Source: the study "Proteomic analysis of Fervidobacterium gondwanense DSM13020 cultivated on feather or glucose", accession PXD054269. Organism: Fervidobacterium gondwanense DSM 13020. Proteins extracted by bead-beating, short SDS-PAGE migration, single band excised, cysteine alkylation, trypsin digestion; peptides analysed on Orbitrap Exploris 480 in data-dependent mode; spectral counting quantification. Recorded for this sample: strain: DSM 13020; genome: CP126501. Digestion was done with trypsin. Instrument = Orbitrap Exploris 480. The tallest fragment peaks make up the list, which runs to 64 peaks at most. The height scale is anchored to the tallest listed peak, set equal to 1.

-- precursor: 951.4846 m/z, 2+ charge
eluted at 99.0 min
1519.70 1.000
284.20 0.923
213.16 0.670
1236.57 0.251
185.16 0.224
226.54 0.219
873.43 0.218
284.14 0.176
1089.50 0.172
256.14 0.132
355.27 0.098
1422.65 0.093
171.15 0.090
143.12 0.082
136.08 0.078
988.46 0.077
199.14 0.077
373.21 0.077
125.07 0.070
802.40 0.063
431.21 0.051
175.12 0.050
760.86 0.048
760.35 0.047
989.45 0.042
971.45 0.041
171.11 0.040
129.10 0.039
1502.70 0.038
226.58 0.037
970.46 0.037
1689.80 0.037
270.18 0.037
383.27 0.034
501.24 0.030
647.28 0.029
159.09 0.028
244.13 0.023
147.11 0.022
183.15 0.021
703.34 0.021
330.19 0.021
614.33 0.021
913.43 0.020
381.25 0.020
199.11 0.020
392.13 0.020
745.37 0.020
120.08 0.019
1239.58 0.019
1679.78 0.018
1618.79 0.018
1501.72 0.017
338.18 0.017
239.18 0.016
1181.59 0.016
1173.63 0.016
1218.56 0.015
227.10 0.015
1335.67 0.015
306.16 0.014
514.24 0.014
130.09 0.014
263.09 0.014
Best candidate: IVAVPWFTDAGMLYYR (secure, 99%)
PTMs: none; Molecular formula: C92H132N20O22S; Theoretical neutral mass: 1900.9546 Da; Precursor mass error: +0.0 ppm; Explained intensity: 82%; Bond coverage: 14 of 15; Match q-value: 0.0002; Source protein: Carbohydrate ABC transporter substrate-binding protein, CUT1 family (SAMN02745226_00049, A0A1M7RR52); Protein positions: 126-141; Taxon: Fervidobacterium gondwanense
Annotation:
  175.12 y1
  338.18 y2
  501.24 y3
  614.33 y4
  745.37 y5
  802.40 y6
  873.43 y7
  988.46 y8
  1089.50 y9
  1236.57 y10
  1422.65 y11
  1519.70 y12
  760.35 y12^2+
  1618.79 y13
  1689.80 y14
  213.16 b2
  284.20 b3
  383.27 b4
  970.46 y8-H2O
  1218.56 y10-H2O
  1502.70 y12-NH3
  185.16 a2
  355.27 a4
  143.12 internal-VA-CO
  171.11 internal-VA
  256.14 internal-PW-CO
  270.18 internal-VAV
  284.14 internal-PW
  431.21 internal-PWF
  647.28 internal-PWFTD
  120.08 immonium F
  136.08 immonium Y
  159.09 immonium W
  971.45 y8-H2O M+1